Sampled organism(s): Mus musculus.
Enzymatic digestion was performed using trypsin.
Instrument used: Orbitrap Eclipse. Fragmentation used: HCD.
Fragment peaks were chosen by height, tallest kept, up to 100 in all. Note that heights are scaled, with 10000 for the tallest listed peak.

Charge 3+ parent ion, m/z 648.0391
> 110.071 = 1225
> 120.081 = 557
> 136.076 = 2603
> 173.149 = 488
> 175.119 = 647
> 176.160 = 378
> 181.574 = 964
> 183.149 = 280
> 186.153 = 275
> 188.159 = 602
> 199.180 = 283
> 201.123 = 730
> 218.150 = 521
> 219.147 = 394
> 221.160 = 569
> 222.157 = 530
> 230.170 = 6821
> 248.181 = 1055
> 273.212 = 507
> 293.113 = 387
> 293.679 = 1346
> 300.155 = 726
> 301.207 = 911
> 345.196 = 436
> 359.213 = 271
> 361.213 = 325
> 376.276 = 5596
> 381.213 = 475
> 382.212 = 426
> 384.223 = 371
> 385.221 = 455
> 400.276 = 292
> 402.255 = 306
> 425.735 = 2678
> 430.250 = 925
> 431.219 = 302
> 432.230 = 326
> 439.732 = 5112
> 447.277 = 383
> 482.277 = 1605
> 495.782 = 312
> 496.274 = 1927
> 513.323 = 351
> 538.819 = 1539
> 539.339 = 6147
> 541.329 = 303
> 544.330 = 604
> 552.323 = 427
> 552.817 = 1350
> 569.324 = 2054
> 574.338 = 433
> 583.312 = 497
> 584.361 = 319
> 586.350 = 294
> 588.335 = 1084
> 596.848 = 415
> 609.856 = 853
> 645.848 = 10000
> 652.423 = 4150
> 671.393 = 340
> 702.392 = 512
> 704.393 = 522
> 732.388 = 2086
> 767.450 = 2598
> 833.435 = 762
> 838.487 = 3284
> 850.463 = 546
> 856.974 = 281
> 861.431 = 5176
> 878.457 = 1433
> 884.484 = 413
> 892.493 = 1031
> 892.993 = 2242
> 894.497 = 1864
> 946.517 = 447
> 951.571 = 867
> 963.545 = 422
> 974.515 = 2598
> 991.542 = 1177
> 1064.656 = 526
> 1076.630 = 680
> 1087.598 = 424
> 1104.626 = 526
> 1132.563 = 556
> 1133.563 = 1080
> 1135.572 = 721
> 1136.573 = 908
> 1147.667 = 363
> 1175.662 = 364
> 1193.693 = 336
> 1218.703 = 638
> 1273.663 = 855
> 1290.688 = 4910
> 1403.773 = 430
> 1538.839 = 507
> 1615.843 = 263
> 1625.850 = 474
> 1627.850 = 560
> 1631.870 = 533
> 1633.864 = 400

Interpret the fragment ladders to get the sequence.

Converting the precursor at m/z 648.0391 (3+) to neutral mass gives 1941.095 Da.

Start at 19.018 (water plus a proton) and follow the y series from the C-terminus:
y1 376.276: +357.258 = K(+229.16)
y2 539.339: +163.063 = Y
y3 652.423: +113.084 = L/I
y4 767.450: +115.027 = D
y5 838.487: +71.037 = A
y6 951.571: +113.084 = L/I
y7 1064.656: +113.085 = L/I
y8 1193.693: +129.037 = E
Beyond the last y ion, up to the whole peptide (MH+): 748.41 = unidentified residues

From the N-terminus, the b series, with one proton (1.007) as its origin:
b1 301.207: +300.200 = A with the terminal +229.16
b2 430.250: +129.043 = E
b3 586.350: +156.100 = R
b5 878.457: +292.107 = maybe E + Y; order not shown
b6 991.542: +113.085 = L/I
b7 1104.626: +113.084 = L/I
b8 1175.662: +71.036 = A
b9 1290.688: +115.026 = D
b10 1403.773: +113.085 = L/I
Mass difference, last b ion to MH+ minus H2O: 520.32 = maybe K(+229.16) + Y; order not shown

Between the cleavages of b 586.350 and y 1193.693, by the precursor mass: 163.07 = Y

(tmt)-AERYELIADIYK(tmt), calculated mass 1941.098 Da, is the peptide that was matched. The steps do not tell L from I, so the letters chosen there are not shown by the ladders.

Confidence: 0.99
Peak annotations: 645.848: b9^2, 230.170: cleaved tag, 539.339: y2, 376.276: y1, 861.431: b5-17, 439.732: b5^2, 1290.688: b9, 652.423: y3, 838.487: y5, 136.076: imm Y, 767.450: y4, 974.515: b6-17, 732.388: b4-17, 569.324: b3-17, 496.274: b6^2, 878.457: b5, 552.817: b7^2, 293.679: b3^2, 991.542: b6, 588.335: b8^2, 430.250: b2, 301.207: b1, 951.571: y6, 1273.663: b9-17, 300.155: internal-IAD, 1076.630: a7, 850.463: a5, 1064.656: y7, 1104.626: b7, 702.392: b10^2, 273.212: a1, 1403.773: b10, 1087.598: b7-17, 963.545: a6, 293.113: internal-YE, 1175.662: b8, 1147.667: a8, 1193.693: y8, 402.255: a2, 431.219: b5-17^2, 586.350: b3